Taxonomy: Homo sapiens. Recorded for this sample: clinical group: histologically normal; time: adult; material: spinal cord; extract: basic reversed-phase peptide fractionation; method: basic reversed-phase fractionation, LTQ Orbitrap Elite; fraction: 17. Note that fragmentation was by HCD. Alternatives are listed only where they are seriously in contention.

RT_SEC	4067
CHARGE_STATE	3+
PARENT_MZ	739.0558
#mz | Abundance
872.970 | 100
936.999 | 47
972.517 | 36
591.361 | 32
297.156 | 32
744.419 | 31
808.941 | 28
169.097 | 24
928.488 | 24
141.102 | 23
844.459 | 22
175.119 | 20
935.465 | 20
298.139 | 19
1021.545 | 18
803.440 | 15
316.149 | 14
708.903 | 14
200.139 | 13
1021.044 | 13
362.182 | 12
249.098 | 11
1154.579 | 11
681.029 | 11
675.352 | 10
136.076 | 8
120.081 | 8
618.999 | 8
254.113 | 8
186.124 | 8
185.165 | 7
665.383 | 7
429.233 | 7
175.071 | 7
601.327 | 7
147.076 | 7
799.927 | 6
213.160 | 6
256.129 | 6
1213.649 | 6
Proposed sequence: SSPAQGAEASVSALRPDLGFVR
P(correct): 99%
Molecular formula: C95H155N29O32; Precursor error: +2.8 ppm; From protein: Plasmolipin (PLLP, Q9Y342); Protein's organism: Homo sapiens; Precursor neutral mass: 2214.146 Da
Assignments:
175.119  y1+
591.361  y5+
803.440  y7+
665.383  y12++
708.903  y13++
744.419  y14++
808.941  y15++
844.459  y16++
872.970  y17++
936.999  y18++
972.517  y19++
1021.044  y20++
681.029  y20+++
175.071  b2+
928.488  y18-NH3++
254.113  b3-H2O+
147.076  a2+
141.102  PA-CO internal
169.097  PA internal
256.129  SPA internal
297.156  PAQ internal
120.081  imm F
1021.545  y20++ M+1